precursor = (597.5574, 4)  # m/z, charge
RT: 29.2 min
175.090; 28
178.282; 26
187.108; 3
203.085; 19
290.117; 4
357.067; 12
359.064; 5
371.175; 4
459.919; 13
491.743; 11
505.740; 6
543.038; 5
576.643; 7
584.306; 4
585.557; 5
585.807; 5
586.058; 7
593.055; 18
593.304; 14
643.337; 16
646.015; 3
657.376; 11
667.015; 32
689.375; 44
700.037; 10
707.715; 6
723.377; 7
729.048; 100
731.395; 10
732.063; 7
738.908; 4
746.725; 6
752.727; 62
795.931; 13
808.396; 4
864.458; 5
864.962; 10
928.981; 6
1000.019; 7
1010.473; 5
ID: MASVAAEHNVPIVLM[+15.9949]HNRPER
P(correct): 99%
Elemental formula: C101H167N33O30S2; Theoretical neutral mass: 2386.1998 Da; Mass error: +0.3 ppm; Matched intensity: 79%; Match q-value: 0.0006; Species: Bacillus subtilis
Ions assigned:
- 584.306: y9++
- 689.375: y11++
- 459.919: y11+++
- 738.908: y12++
- 795.931: y13++
- 864.458: y14++
- 576.643: y14+++
- 928.981: y15++
- 643.337: y16+++
- 1000.019: y17++
- 667.015: y17+++
- 700.037: y18+++
- 729.048: y19+++
- 752.727: y20+++
- 203.085: b2
- 290.117: b3
- 1010.473: b10
- 505.740: b10++
- 657.376: y11-CH4SO++
- 371.175: b4-H2O
- 175.090: a2
- 593.055: parent-H2O++++
- 593.304: parent-NH3++++
- 187.108: int SV
- 864.962: y14++ M+1

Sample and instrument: The material is from Bacillus subtilis subsp. subtilis str. 168. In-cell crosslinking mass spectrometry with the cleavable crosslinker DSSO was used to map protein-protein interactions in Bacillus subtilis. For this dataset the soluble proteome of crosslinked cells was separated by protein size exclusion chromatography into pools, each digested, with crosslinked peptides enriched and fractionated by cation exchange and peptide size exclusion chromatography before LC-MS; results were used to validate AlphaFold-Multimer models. Sample conditions: strain: 168; material: cells, soluble proteome; treatment: in-cell crosslinking with DSSO; extract: crosslinked peptides enriched by cation exchange and size exclusion chromatography. Cleavage enzyme: trypsin. MS used: Orbitrap Fusion Lumos.